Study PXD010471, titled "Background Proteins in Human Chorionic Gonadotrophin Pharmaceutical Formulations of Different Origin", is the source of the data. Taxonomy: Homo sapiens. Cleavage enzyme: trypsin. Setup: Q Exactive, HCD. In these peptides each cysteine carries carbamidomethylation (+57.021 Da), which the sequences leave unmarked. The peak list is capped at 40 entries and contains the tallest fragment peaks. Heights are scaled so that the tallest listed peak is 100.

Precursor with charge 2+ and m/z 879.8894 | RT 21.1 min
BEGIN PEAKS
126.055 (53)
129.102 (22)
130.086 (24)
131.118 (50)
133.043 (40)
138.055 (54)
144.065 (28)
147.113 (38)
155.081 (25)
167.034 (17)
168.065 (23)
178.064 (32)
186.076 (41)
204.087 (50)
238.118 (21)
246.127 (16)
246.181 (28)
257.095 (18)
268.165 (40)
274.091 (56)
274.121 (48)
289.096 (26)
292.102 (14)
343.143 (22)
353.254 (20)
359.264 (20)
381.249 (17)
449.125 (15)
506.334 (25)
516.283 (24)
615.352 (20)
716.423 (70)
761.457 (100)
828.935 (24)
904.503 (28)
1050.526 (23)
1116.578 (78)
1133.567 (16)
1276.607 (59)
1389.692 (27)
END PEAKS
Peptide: LCCQM(ox)CEPGTFLVK, 99%
Modified residues: oxidation on M5 | Error: +1.9 ppm | Share of listed intensity explained: 34% | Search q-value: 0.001 | Source protein: CD27 antigen (CD27, P26842) | Organism: Homo sapiens | Neutral mass: 1757.764 Da | Order taken from the database: L1-C2, C3-M5, C6-E7, P8-T10
Annotated peaks: {"y1": 147.113, "y2": 246.181, "y3": 359.264, "y4": 506.334, "y7": 761.457, "y9": 1050.526, "b2": 274.121, "y1-H2O": 129.102, "y1-NH3": 130.086, "y10-CH4SO": 1133.567, "a2": 246.127, "int. CCQ": 449.125, "int. PGTFL": 516.283, "int. PGTFLV": 615.352, "imm(C(cam))": 133.043}